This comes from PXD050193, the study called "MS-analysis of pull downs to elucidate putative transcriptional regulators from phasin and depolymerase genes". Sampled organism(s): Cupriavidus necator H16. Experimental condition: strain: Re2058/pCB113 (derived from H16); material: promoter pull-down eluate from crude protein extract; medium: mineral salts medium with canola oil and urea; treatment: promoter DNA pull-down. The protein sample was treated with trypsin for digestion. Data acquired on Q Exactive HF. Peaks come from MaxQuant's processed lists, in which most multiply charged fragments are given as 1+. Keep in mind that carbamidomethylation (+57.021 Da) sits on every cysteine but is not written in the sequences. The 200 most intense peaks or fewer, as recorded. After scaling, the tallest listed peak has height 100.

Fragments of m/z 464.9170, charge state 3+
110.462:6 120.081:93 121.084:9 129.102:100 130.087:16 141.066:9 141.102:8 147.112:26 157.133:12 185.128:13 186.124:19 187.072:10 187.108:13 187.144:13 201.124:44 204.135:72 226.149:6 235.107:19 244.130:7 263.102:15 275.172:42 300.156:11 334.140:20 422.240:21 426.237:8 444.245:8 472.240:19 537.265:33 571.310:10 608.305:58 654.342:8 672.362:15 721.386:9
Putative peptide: DLKDVTLADFAGK
Confidence: confident
Also possible: n/a
PTMs: none | Chemical formula: C62H101N15O21 | Calculated monoisotopic mass: 1391.7296 Da | Precursor error: -0.3 ppm | Bonds covered: 9 of 12 | Taxon: Cupriavidus necator
Identified fragments: 120.081 = immonium F, 121.084 = immonium F isotope, 129.102 = y1-H2O+, 130.087 = y1-NH3+, 147.112 = y1+, 157.133 = internal LA-CO, 185.128 = internal LA, 186.124 = y2-H2O+, 187.072 = internal AD, 187.108 = y2-NH3+, 201.124 = a2+, 204.135 = y2+, 235.107 = internal DF-CO, 244.130 = internal KD, 263.102 = internal DF, 275.172 = y3+, 300.156 = internal LAD, 334.140 = internal ADF, 422.240 = y4+, 444.245 = a4+, 472.240 = b4+, 537.265 = y5+, 571.310 = b5+, 608.305 = y6+, 654.342 = b6-H2O+, 672.362 = b6+, 721.386 = y7+